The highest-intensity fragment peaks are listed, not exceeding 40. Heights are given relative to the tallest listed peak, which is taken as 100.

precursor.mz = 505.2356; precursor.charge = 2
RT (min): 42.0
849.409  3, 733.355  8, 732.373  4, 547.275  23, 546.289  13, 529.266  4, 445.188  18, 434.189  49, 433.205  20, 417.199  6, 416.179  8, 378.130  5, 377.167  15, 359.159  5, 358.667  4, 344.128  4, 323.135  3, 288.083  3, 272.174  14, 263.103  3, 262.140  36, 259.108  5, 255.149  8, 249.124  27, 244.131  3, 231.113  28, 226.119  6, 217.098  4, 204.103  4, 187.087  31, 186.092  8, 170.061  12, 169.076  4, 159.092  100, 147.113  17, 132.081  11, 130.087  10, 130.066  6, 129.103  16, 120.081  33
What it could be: {"EFWLGN[+0.9840]DK": "99%"}
Chemical formula: C47H64N10O15
Theoretical neutral mass: 1008.4553 Da
Precursor error: +1.4 ppm
Cleavages seen: 6 of 7
Fragment matches:
- immonium F, 120.081
- y1-H2O, 129.103
- y1-NH3, 130.087
- y1, 147.113
- immonium W, 159.092
- y2-H2O, 244.131
- a2, 249.124
- b2-H2O, 259.108
- y2, 262.140
- int(GN[+0.9840]D), 288.083
- y6-NH3²⁺, 358.667
- y3-H2O, 359.159
- y3, 377.167
- y4-H2O, 416.179
- y4, 434.189
- b3-H2O, 445.188
- y5-H2O, 529.266
- y5, 547.275
- y6, 733.355

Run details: The sample comes from Homo sapiens. Cleavage enzyme: trypsin. Fragmentation: HCD.